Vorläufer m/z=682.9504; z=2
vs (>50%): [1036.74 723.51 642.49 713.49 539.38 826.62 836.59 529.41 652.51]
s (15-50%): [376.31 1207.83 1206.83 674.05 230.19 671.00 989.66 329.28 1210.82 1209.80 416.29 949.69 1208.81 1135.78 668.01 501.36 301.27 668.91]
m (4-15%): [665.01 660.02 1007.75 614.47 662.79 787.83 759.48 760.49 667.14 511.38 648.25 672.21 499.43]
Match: [+229.1629]-VSLLALYK[+229.1629] (prob. 99%)
Modifications: a TMT 6/10/11-plex tag on the N-terminus and a TMT 6/10/11-plex tag on K8; Formula: C60[13C]8H115N11[15N]2O15; Calculated monoisotopic mass: 1363.8845 Da; Mass error: +1.3 ppm; Bonds covered: 7 of 7; Protein: Small ribosomal subunit protein uS12 (RPS23, P62266); Position in protein: 128-135; Species: Homo sapiens; Order not shown by the fragments: none
Peak labels: a1 = 301.27, b1 = 329.28, y1 = 376.31, b2 = 416.29, a3 = 501.36, b3-H2O = 511.38, b3 = 529.41, y2 = 539.38, a4 = 614.47, b4 = 642.49, y3 = 652.51, precursor-H2O(2+) = 674.05, b5 = 713.49, y4 = 723.51, b6 = 826.62, y5 = 836.59, y6 = 949.69, b7 = 989.66, y7 = 1036.74

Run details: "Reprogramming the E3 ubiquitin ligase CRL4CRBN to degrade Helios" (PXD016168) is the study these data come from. Taxon: Homo sapiens. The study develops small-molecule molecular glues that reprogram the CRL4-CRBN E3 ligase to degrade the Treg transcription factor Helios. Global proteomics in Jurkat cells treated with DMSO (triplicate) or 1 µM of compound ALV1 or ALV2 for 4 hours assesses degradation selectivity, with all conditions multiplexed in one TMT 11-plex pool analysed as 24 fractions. Sample details: run type: fraction series; strain: Jurkat; material: cells; health: T-cell acute lymphoblastic leukemia cell line; time: 4 hours; tmt channels: vehicle (DMSO) x3, ALV1 1 µM, ALV2 1 µM; fraction: 8. Digestion: trypsin. The instrument was Orbitrap Fusion Lumos, and the fragmentation method was CID. Expect fragment mass errors of up to 0.5 m/z.